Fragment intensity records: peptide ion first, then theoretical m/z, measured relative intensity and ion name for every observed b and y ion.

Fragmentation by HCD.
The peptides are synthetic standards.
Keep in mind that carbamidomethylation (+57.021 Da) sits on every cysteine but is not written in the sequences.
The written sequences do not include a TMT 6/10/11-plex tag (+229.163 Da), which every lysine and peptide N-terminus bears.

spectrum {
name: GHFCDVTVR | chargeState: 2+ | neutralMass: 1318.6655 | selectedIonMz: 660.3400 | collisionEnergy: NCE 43
|mass|Abundance [%]|annotation|
|:---|:---|:---|
|175.119|76|y1|
|274.187|14|y2|
|287.192|25|b1|
|366.178|20|b4++|
|375.235|11|y3|
|423.692|100|b5++|
|424.251|61|b2|
|473.226|10|b6++|
|474.303|79|y4|
|571.319|26|b3|
|589.330|8|y5|
|731.350|9|b4|
|749.361|14|y6|
|846.377|65|b5|
|896.429|18|y7|
|945.445|6|b6|
|1033.488|6|y8|
|1046.493|6|b7|
}

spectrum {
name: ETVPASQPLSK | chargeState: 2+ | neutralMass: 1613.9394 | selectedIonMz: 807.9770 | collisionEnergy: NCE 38
|mass|Abundance [%]|annotation|
|:---|:---|:---|
|359.213|42|b1|
|376.276|26|y1|
|460.260|100|b2|
|463.308|34|y2|
|528.816|3|y8++|
|559.329|83|b3|
|576.392|4|y3|
|656.382|4|b4|
|673.445|87|y4|
|727.419|9|b5|
|801.503|7|y5|
|814.451|9|b6|
|888.535|10|y6|
|942.509|13|b7|
|959.572|5|y7|
|1056.625|54|y8|
|1152.646|2|b9|
|1155.693|3|y9|
|1239.678|1|b10|
|1256.741|4|y10|
}

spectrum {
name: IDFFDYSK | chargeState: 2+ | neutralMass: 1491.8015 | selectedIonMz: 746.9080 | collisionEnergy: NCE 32
|mass|Abundance [%]|annotation|
|:---|:---|:---|
|343.254|40|b1|
|376.276|20|y1|
|458.281|100|b2|
|463.308|20|y2|
|605.350|20|b3|
|626.371|100|y3|
|741.398|20|y4|
|752.418|20|b4|
|867.445|90|b5|
|888.466|30|y5|
|1030.508|10|b6|
|1035.535|60|y6|
|1150.562|50|y7|
}

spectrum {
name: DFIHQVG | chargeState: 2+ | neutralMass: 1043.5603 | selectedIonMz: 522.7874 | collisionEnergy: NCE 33
|mass|Abundance [%]|annotation|
|:---|:---|:---|
|175.108|1|y2|
|303.166|5|y3|
|345.197|6|b1|
|371.708|49|b4++|
|435.737|100|b5++|
|440.225|4|y4|
|485.271|11|b6++|
|492.266|19|b2|
|605.350|60|b3|
|742.409|36|b4|
|870.467|1|b5|
}

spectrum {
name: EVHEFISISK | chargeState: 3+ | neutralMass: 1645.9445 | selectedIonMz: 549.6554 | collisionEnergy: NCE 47
|mass|Abundance [%]|annotation|
|:---|:---|:---|
|298.174|100|b3++|
|332.216|1|y4++|
|359.213|60|b1|
|362.695|57|b4++|
|376.276|17|y1|
|436.229|8|b5++|
|458.281|99|b2|
|463.308|43|y2|
|576.392|8|y3|
|595.340|29|b3|
|663.424|17|y4|
|724.383|10|b4|
|776.508|3|y5|
|871.451|1|b5|
}

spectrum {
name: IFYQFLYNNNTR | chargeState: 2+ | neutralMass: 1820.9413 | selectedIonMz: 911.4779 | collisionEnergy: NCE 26
|mass|Abundance [%]|annotation|
|:---|:---|:---|
|175.119|18|y1|
|276.167|4|y2|
|343.254|100|b1|
|390.210|4|y3|
|490.323|52|b2|
|504.252|9|y4|
|618.295|16|y5|
|653.386|30|b3|
|781.359|15|y6|
|781.445|27|b4|
|894.443|34|y7|
|928.513|34|b5|
|1169.570|36|y9|
|1204.660|22|b7|
|1318.703|11|b8|
|1332.633|43|y10|
|1432.746|5|b9|
|1479.702|91|y11|
|1546.789|4|b10|
|1647.837|8|b11|
}